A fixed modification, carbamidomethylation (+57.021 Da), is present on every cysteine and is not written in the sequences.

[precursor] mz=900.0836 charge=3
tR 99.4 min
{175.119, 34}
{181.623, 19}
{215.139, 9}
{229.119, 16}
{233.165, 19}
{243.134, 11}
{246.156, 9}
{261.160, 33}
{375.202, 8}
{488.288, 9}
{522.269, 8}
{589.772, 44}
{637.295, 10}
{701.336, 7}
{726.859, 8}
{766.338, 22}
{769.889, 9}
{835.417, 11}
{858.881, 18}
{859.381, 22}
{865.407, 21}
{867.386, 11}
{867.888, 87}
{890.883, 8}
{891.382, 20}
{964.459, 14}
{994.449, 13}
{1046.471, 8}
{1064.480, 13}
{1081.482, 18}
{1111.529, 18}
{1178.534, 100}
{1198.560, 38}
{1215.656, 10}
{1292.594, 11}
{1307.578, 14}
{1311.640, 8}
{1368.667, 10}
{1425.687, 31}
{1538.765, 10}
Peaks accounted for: y1+ = 175.119, a2+ = 215.139, internal LD = 229.119, b2+ = 243.134, y2+ = 246.156, y3+ = 375.202, y4+ = 522.269, y10++ = 589.772, y5+ = 637.295, b6+ = 701.336, y6+ = 766.338, y7+ = 865.407, y8+ = 994.449, b9-H2O+ = 1046.471, b9+ = 1064.480, y9+ = 1081.482, y10+ = 1178.534, b11+ = 1292.594, y11+ = 1307.578
Proposed peptide: LEETLDFSEVEVEPSEVEDFEAR (prob. 99%)
Formula: C117H176N26O47; Calculated monoisotopic mass: 2697.2181 Da; Mass error: +4.0 ppm; Bonds covered: 15 of 22; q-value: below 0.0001; Residues whose order the peaks leave open: L1-E2, E3-D6, F7-E9, V10-E11

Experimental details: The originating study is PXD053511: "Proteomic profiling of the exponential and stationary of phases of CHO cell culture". In terms of species, the sample is from Cricetulus griseus. A non-antibody-producing CHO-K1GS cell line was grown in shake flasks to compare the proteome of exponential and stationary growth phases. Cells were harvested at 96 h (exponential, n = 4 flasks) and at 168 h (stationary, n = 4 flasks) after seeding. The sample: strain: CHO-K1GS (non-antibody producing); material: cell pellet; medium: CD FortiCHO with 4 mM L-glutamine; treatment: cycloheximide before harvest; dose: 100 µg/ml for 5 min; time: 96 h (exponential phase). Enzymatic digestion was performed using trypsin. Data were collected with HCD fragmentation on Orbitrap Eclipse.